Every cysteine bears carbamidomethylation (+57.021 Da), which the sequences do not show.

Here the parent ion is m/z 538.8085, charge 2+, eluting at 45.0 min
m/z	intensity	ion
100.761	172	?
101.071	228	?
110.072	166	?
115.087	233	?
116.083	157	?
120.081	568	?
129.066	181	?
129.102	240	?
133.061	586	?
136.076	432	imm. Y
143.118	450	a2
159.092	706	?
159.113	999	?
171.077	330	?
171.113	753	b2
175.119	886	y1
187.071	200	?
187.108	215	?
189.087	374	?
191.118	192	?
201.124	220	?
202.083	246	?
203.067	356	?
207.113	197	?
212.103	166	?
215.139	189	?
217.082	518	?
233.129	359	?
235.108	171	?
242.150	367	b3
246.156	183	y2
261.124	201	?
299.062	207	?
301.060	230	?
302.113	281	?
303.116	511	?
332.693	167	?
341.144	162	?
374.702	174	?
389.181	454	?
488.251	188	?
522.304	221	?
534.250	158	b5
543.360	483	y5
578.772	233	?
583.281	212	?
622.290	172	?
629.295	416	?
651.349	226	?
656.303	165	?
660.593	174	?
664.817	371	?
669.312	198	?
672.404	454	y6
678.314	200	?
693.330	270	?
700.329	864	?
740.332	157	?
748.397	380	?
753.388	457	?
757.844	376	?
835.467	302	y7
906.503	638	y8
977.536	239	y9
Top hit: VAAYELLAAR
Confidence: 0.99
Modifications: none | Calculated mass: 1075.6026 Da | Precursor error: -0.1 ppm | Matched intensity: 25% | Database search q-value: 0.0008 | Termini: one end was not made by the enzyme | Residues the ladder does not order: L6-A8

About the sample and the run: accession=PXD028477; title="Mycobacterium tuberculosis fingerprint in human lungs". Organisms in this study: Homo sapiens and Mycobacterium tuberculosis H37Rv. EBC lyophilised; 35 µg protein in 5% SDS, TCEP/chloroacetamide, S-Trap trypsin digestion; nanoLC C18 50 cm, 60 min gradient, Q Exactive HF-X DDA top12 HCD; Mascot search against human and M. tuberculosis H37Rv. Recorded for this sample: material: exhaled breath condensate; extract: total protein, trypsin digest. For digestion, trypsin was used. Acquisition instrument: Q Exactive HF-X.